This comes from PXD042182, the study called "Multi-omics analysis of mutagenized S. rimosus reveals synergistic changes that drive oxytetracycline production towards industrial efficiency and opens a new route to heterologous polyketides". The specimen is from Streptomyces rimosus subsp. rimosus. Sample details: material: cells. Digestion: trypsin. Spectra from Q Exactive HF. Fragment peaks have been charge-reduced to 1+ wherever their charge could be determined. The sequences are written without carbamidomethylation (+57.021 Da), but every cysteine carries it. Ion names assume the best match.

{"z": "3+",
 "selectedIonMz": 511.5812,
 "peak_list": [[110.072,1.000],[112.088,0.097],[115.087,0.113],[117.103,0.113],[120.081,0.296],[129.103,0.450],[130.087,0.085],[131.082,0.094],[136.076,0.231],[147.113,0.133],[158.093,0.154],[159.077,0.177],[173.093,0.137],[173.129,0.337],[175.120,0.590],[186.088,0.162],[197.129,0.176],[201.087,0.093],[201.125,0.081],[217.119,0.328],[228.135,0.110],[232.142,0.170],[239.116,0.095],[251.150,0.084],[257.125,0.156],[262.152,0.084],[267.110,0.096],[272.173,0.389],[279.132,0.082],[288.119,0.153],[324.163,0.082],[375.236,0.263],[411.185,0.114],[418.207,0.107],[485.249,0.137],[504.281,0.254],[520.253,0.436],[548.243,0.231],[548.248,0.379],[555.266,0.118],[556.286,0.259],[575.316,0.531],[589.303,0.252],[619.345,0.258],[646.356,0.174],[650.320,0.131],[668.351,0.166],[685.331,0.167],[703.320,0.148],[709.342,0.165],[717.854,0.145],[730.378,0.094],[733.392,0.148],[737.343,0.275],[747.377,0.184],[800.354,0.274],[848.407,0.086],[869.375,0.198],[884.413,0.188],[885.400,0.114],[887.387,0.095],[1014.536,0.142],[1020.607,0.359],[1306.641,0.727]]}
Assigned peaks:
  112.088 imm. R-17
  158.093 y(1)-17
  175.120 y(1)
  262.152 y(2)
  375.236 y(3)
  485.249 b(4)
  504.281 y(4)
  556.286 b(5)
  575.316 y(5)
  646.356 y(6)
  685.331 b(6)
  733.392 y(7)
  800.354 b(7)
  848.407 y(8)
  869.375 b(8)-18
  887.387 b(8)
Peptide candidates:
  NRVDAEDSAAELSR | confident, 99%
PTMs: none
Calculated monoisotopic mass: 1531.7227 Da
Error: -0.6 ppm
Bond coverage: 10 of 13
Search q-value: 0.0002
Protein match: NB-ARC domain protein (SRIMR7_12925, A0ABY3YYC4)
Residues: 911-924
Organism: Streptomyces rimosus